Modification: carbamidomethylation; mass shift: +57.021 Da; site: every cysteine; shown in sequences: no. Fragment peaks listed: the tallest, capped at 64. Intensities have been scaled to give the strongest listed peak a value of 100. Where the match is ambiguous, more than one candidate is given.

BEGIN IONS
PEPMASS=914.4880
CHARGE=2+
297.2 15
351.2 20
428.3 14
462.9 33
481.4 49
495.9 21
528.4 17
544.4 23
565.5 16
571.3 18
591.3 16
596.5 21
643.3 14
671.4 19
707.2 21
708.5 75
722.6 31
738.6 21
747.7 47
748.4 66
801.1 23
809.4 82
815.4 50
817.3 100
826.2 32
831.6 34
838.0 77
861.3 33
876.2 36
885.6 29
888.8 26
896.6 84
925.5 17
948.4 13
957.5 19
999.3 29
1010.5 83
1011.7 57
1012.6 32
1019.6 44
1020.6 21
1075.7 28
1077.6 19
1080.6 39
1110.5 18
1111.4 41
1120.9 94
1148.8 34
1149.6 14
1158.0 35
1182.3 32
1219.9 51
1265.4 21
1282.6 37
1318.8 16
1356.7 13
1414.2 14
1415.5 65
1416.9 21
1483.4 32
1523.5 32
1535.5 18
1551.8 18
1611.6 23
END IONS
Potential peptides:
1. VVVDPVVTE(me)QPSTSSAAK, 90%
Calculated monoisotopic mass: 1826.9626 Da | Bond coverage: 8 of 17 | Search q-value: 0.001 | Species: Homo sapiens | Measured neutral mass: 1826.961 Da
Marked peaks:
748.4,y8
876.2,y9
1019.6,y10
1219.9,y12
1318.8,y13
1415.5,y14
815.4,y16 2+
708.5,b7
809.4,b8
1080.6,b10
591.3,b6-H2O
1020.6,y10 iso1

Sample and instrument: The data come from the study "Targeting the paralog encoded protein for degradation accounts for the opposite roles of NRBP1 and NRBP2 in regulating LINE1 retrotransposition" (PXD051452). Species of origin: Homo sapiens. Recorded for this sample: strain: MCF-7; material: cells; extract: immunoprecipitate, in-gel trypsin digest. The proteins had been digested by trypsin. Fragment masses are of low resolution, good to about 0.5 m/z.